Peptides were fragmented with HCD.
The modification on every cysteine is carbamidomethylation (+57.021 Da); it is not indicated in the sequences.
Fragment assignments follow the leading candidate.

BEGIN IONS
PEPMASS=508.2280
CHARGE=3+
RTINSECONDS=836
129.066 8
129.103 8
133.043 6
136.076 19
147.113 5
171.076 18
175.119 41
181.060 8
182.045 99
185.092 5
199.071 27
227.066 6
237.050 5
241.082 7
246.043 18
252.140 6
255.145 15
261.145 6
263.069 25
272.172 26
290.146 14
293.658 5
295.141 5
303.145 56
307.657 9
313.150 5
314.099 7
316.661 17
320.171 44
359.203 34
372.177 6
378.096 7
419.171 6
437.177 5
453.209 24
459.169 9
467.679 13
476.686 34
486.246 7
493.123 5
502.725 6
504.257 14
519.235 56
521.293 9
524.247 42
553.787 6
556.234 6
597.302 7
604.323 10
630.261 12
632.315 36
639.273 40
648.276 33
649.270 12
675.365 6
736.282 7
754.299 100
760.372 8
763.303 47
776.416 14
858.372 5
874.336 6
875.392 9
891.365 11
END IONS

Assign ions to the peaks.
{"immonium C(cam)": 133.043, "immonium Y": 136.076, "y1": 175.119, "PS internal": 185.092, "y2-NH3": 255.145, "y2": 272.172, "PSQ-H2O internal": 295.141, "b2-NH3": 303.145, "b5-H2O(2+)": 307.657, "PSQ internal": 313.150, "b5(2+)": 316.661, "b2": 320.171, "y3": 359.203, "b6-NH3(2+)": 372.177, "y7-H2O(2+)": 437.177, "b4-H2O": 486.246, "b8(2+)": 502.725, "b4": 504.257, "y4": 519.235, "PSQQD internal": 556.234, "a5": 604.323, "y5-H2O": 630.261, "b5": 632.315, "y5": 648.276, "b6": 760.372, "y6": 763.303, "b7-NH3": 858.372, "y7-NH3": 874.336, "b7": 875.392, "y7": 891.365}

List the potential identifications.
YRPSQQDECSPR (confidence 99%)

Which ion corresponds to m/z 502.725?
m/z 502.725 is due to b8(2+), that is, the first 8 residues (YRPSQQDE), charge 2+.

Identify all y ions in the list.
y1, y2, y3, y4, y5, y6 and y7.

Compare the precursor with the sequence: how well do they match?
Computed m/z 508.2283, giving -0.6 ppm error.